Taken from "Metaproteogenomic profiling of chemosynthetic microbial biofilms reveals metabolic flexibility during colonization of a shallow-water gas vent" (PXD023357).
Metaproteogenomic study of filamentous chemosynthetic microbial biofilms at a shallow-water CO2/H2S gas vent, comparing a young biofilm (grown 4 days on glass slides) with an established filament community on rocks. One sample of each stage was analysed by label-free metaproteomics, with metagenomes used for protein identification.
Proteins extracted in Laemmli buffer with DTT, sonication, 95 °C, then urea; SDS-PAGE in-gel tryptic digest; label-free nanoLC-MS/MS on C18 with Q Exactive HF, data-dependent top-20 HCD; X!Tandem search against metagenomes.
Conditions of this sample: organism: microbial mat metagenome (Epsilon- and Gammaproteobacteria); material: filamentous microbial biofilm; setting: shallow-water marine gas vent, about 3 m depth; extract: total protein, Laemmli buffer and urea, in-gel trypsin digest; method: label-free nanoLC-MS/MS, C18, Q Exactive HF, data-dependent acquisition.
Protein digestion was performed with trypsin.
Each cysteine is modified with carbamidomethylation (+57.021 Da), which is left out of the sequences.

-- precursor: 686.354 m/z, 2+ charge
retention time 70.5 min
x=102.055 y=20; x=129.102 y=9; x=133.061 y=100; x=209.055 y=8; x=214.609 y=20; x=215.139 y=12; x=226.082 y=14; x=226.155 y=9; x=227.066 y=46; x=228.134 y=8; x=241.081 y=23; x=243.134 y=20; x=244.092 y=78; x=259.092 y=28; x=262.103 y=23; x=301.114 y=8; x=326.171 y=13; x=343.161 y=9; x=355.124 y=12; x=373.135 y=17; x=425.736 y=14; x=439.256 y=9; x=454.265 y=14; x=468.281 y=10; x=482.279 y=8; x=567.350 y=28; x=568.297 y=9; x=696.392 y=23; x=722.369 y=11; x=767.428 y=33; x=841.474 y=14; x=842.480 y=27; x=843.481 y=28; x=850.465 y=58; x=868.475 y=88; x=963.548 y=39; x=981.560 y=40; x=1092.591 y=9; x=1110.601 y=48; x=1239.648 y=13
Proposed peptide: KPEVIEATIEEN
Reliability: 99%
Other possibilities: -
Elemental formula: C59H98N14O23
Theoretical neutral mass: 1370.6929 Da
Matched intensity: 78%
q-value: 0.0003
Order not fixed by the main ion series: K1-P2, E3-V4
Interpreted peaks: 133.061 = y1; 262.103 = y2; 226.155 = b2; 454.265 = b4; 567.350 = b5; 696.392 = b6; 767.428 = b7; 868.475 = b8; 981.560 = b9; 1110.601 = b10; 1239.648 = b11; 244.092 = y2-H2O; 373.135 = y3-H2O; 850.465 = b8-H2O; 425.736 = b8-H2O^2+; 963.548 = b9-H2O; 482.279 = b9-H2O^2+; 1092.591 = b10-H2O; 215.139 = int. TI; 241.081 = int. EE-H2O; 243.134 = int. IE; 259.092 = int. EE; 326.171 = int. PEV; 439.256 = int. PEVI; 568.297 = int. PEVIE; 102.055 = imm E